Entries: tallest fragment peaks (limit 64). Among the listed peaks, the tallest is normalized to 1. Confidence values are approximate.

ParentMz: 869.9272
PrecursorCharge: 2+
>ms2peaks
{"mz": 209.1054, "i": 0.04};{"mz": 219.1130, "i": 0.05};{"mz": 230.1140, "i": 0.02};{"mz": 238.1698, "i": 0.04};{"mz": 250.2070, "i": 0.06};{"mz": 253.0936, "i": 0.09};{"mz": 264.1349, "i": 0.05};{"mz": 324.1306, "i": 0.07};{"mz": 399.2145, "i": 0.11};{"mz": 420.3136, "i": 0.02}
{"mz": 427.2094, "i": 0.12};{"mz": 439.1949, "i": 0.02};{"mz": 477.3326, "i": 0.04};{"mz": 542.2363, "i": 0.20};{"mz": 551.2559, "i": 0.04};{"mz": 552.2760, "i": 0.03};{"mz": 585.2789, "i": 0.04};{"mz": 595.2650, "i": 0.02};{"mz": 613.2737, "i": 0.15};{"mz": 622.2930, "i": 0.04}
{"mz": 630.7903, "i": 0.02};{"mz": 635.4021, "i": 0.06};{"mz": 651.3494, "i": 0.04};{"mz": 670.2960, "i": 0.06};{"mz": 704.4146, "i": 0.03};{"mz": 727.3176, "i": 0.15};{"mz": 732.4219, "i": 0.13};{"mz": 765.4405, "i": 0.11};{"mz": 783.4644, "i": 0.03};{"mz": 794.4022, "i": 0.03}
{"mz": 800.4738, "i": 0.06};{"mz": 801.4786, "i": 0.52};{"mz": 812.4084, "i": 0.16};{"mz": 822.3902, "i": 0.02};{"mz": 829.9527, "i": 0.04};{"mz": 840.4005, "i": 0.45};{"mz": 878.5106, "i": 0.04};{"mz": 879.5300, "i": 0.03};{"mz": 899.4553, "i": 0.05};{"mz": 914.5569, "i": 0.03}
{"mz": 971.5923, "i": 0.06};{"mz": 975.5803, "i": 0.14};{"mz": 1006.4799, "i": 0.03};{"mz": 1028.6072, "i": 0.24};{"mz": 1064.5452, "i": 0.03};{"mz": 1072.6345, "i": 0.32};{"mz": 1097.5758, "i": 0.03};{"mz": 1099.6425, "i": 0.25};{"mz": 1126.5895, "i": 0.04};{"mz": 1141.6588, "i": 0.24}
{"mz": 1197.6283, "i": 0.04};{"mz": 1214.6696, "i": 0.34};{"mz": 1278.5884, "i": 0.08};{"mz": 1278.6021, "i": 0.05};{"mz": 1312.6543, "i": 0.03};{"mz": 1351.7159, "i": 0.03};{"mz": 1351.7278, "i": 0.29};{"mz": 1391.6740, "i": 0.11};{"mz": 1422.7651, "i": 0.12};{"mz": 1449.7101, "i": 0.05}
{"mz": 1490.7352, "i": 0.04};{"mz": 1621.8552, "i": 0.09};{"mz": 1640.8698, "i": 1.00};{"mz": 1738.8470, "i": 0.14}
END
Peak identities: 250.21 y2 +VK[Label:2H(4)], 420.31 y4 +GL, 477.33 y5 +G, 635.40 y7 +GT, 899.46 y9 +PS[Phospho], 1126.59 y12 +GGL, 1197.63 y13 +A, 1312.65 y14 +D, 1449.71 y15 +H, 219.11 b2 +AF, 427.21 b4 +AH, 542.24 b5 +D, 613.27 b6 +A, 670.30 b7 +G, 727.32 b8 +G, 840.40 b9 +L, 801.48 y9-H3PO4, 914.56 y10-H3PO4, 971.59 y11-H3PO4, 1028.61 y12-H3PO4, 1099.64 y13-H3PO4, 1214.67 y14-H3PO4, 1351.73 y15-H3PO4, 1422.77 y16-H3PO4, 595.27 b6-H2O, 822.39 b9-H2O, 1006.48 b11-H3PO4, 1278.59 b15-H3PO4, 1391.67 b16-H3PO4, 1490.74 b17-H3PO4, 399.21 a4, 585.28 a6, 812.41 a9, 1738.85 parent, 209.11 internal AH, 253.09 internal HD, 324.13 internal AHD
Leading candidate: AFAHDAGGLPS[Phospho]GTGGLVK[Label:2H(4)]
How sure: very strong
Elemental formula: C73H112[2H]4N21O26P
Monoisotopic mass: 1737.8389 Da
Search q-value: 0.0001
Protein match: Rapamycin-insensitive companion of mTOR (RICTOR, Q6R327)
Location: 1460-1477
Species: Homo sapiens
Observed mass: 1737.840 Da

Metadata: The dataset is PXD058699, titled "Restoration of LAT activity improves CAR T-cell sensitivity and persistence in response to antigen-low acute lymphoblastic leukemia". Sample organism: Homo sapiens. The sample was digested using trypsin. Instrument for these spectra: Q Exactive HF-X. Fragment peaks have been charge-reduced to 1+ wherever their charge could be determined.